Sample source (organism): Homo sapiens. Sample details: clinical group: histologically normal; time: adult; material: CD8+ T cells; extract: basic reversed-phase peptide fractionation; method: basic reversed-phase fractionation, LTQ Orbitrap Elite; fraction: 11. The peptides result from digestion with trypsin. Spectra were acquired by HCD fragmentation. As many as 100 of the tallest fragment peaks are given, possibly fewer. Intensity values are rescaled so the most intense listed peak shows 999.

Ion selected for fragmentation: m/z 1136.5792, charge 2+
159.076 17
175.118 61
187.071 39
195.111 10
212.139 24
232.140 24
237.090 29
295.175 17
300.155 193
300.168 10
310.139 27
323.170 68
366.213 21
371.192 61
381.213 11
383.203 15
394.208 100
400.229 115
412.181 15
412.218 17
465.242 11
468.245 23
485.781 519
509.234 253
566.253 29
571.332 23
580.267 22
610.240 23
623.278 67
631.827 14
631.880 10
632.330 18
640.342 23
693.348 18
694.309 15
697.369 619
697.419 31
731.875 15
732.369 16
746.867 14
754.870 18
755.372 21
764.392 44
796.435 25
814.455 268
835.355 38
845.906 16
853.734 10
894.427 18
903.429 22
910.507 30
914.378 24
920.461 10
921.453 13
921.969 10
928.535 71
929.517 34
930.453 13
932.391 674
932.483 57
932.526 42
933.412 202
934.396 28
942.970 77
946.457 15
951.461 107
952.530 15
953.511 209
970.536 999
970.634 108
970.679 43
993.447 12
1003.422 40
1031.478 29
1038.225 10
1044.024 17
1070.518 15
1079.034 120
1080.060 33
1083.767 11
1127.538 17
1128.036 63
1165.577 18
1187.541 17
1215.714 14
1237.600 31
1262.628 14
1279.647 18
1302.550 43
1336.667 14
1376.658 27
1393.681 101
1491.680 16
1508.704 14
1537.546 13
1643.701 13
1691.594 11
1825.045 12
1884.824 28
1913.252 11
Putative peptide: DALAPPQAN(deam)GGPPDPGFLRPQR, probable, 90%
Mods: deamidation on N9
Elemental formula: C100H154N30O31
Calculated mass: 2271.1396 Da
Error: +1.9 ppm
Matched intensity: 27%
Backbone bonds with an ion: 10 of 21
From protein: Myotubularin-related protein 5 (SBF1, O95248)
Protein positions: 1303-1324
Species: Homo sapiens
Residues whose order the peaks leave open: D1-A2, P6-Q7, P12-R19, P20-Q21
Assigned peaks: 159.076 a2+ | 175.118 y1+ | 187.071 b2+ | 300.155 b3+ | 310.139 internal PPD | 323.170 internal PPQ | 371.192 b4+ | 383.203 y3-NH3+ | 394.208 internal APPQ | 400.229 y3+ | 412.181 internal PQAN(deam) | 468.245 b5+ | 509.234 internal PPQAN(deam) | 566.253 internal PPQAN(deam)G | 571.332 internal PGFLR | 640.342 y11++ | 693.348 b7+ | 697.369 y13++ | 764.392 b8+ | 942.970 y18-NH3++